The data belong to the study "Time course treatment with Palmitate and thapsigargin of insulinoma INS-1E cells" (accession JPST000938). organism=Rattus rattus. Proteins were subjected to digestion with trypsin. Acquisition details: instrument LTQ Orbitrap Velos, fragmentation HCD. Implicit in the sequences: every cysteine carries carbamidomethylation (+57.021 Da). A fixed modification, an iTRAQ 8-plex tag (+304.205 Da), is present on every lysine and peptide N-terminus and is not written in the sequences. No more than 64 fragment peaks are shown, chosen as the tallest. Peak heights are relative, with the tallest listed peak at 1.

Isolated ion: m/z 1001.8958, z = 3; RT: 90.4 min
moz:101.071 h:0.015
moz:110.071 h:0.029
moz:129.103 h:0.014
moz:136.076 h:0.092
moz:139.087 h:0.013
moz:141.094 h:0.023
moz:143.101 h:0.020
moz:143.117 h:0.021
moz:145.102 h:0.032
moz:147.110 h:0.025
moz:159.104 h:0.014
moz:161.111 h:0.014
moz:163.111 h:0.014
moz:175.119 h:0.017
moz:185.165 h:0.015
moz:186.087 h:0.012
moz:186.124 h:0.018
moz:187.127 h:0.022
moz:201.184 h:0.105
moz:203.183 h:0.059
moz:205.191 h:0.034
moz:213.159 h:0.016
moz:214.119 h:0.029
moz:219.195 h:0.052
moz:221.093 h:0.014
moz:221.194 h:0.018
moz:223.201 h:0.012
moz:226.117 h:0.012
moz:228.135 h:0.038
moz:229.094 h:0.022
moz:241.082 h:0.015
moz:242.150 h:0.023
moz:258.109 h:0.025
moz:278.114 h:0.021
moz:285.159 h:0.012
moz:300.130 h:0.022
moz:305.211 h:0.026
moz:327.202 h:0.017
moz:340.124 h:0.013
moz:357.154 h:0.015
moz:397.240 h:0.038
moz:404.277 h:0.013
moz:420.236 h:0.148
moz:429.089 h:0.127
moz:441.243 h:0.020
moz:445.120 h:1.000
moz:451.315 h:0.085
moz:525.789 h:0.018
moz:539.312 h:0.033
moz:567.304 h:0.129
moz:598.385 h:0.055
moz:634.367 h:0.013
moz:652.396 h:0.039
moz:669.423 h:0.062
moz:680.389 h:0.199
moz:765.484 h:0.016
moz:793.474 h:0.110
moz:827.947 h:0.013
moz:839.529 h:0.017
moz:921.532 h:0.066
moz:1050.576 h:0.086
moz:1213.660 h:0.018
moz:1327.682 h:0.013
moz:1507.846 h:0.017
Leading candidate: DFLLQEYGGLNVLVNNAGIAFK, confident
Elemental formula: C125[13C]14H219N33[15N]2O38
Precursor mass error: -1.2 ppm
Share of listed intensity explained: 41%
Bonds covered: 11 of 21
Neutral mass: 3002.666 Da
Residues whose order the peaks leave open: Y7-G9, L10-A17, G18-I19
Peak assignments:
ion	m/z
Q immonium	101.07
Y immonium	136.08
internal GGL	228.14
internal AGI	242.15
internal YGG	278.11
internal GLN	285.16
internal NNA	300.13
intact tag	305.21
internal LNV	327.20
internal NNAG	357.15
b1	420.24
internal LVNN	441.24
y1	451.32
a2	539.31
b2	567.30
y2	598.39
a3	652.40
y3	669.42
b3	680.39
y4-NH3	765.48
b4	793.47
y5	839.53
b5	921.53
b6	1050.58
b9	1327.68